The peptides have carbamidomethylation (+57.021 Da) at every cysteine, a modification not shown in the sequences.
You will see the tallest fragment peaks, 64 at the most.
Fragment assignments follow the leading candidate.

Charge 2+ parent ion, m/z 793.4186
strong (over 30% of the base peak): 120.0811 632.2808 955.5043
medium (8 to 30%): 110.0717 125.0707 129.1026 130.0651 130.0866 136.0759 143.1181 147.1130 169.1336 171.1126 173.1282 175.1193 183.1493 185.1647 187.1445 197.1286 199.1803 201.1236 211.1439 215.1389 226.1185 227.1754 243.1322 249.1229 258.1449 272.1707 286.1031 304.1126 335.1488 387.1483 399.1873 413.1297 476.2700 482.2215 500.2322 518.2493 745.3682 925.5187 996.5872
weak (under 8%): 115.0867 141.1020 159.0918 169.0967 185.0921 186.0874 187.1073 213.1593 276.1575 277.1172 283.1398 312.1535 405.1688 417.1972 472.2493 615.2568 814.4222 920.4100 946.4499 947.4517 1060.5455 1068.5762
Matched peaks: y1 at 175.1193, a2 at 187.1445, b2-H2O at 197.1286, b2 at 215.1389, TSD-H2O internal at 286.1031, TSD internal at 304.1126, y2 at 335.1488, b4-H2O at 399.1873, b4 at 417.1972, b5-H2O at 500.2322, b5 at 518.2493, y5-NH3 at 615.2568, y5 at 632.2808, y6 at 745.3682, y8 at 955.5043, y9 at 1068.5762
Proposed peptides:
#1 LTSDTLPLLPAECR	very strong, 99%
Modifications: only the fixed ones
Molecular formula: C68H116N18O23S
Precursor mass error: +2.8 ppm
Share of listed intensity explained: 36%
Bond coverage: 8 of 13
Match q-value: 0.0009

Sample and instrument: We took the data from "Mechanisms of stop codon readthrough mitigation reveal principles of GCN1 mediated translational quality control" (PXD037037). Species listed for the study: Caenorhabditis elegans and Homo sapiens. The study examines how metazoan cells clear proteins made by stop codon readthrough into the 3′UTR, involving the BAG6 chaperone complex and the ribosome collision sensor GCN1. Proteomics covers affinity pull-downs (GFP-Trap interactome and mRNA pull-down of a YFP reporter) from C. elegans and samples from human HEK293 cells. Digest: trypsin. Fragmentation was carried out by HCD, with Q Exactive HF as the instrument.